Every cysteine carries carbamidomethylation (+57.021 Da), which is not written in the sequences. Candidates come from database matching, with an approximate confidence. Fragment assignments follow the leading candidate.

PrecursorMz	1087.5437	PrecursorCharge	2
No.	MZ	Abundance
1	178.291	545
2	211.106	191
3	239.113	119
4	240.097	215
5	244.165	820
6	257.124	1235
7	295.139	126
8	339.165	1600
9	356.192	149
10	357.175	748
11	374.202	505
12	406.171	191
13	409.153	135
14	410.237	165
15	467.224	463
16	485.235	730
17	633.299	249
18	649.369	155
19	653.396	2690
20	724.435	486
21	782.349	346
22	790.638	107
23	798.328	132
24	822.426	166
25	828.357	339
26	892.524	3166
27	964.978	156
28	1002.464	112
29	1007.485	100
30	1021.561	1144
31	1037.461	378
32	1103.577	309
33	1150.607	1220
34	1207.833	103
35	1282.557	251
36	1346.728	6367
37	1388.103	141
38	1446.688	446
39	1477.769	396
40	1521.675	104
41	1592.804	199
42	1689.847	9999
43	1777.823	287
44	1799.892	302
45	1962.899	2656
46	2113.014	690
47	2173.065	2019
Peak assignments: 1689.847: y16; 1346.728: y13; 892.524: y9; 653.396: y6; 339.165: b3-H2O; 257.124: QQ internal; 1150.607: y11; 1021.561: y10; 244.165: y2; 357.175: b3; 485.235: b4; 724.435: y7; 467.224: b4-H2O; 1477.769: y14; 828.357: b7; 1799.892: y17-H2O; 1282.557: b11; 1592.804: y15; 211.106: b2-H2O; 410.237: PAQL internal; 964.978: y18-NH3 2+; 356.192: VQQ internal; 1521.675: b14
Proposed sequence: EVQQPS(+27.99)MPVEEPAAPAQLPK 0.90
Modifications: formylation on S6
Chemical formula: C95H152N24O32S
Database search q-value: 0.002
Protein: Hematopoietic lineage cell-specific protein (Hcls1, P49710)
Location: 277-296
Measured neutral mass: 2173.073 Da
Residues the ladder does not order: E1-Q3, P8-V9, P12-A13, P15-L18, P19-K20

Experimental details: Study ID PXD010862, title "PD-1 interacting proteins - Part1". The sample was prepared from Mus musculus. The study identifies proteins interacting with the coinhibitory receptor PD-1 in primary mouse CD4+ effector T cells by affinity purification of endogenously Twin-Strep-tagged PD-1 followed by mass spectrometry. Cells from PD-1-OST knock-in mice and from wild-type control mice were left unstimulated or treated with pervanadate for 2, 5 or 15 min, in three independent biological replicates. Experimental condition: material: CD4+ effector T cells; extract: Strep-Tactin affinity purification of PD-1 complexes. Peptides were generated by digestion with trypsin. The mass spectrometer was Orbitrap Fusion Lumos. Multiply charged fragments may be listed at their singly charged m/z, since the data were charge-deconvoluted.